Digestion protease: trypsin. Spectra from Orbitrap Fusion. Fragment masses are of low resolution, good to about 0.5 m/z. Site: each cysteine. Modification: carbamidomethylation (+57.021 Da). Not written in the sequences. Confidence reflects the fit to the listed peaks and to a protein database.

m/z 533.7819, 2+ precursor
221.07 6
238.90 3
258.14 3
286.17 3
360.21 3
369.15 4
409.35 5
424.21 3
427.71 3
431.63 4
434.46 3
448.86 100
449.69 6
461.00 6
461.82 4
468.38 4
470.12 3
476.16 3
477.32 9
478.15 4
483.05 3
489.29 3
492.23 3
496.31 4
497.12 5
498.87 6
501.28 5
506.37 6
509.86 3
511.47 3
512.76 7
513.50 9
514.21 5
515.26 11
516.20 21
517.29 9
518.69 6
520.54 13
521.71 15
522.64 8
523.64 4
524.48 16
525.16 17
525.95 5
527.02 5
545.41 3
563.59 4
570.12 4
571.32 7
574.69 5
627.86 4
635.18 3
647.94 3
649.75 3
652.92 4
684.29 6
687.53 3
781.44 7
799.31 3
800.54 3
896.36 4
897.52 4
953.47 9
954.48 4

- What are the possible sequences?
  1. LGPDLFNYK (99%)

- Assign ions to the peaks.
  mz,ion
424.21,y3
448.86,y7²⁺
477.32,y8²⁺
496.31,b5
524.48,p-H2O²⁺
571.32,y4
684.29,y5
781.44,y6-H2O
799.31,y6
896.36,y7
953.47,y8
954.48,y8+i

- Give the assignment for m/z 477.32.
  m/z 477.32 is assigned as y8²⁺, that is, the last 8 residues (GPDLFNYK), charge 2+.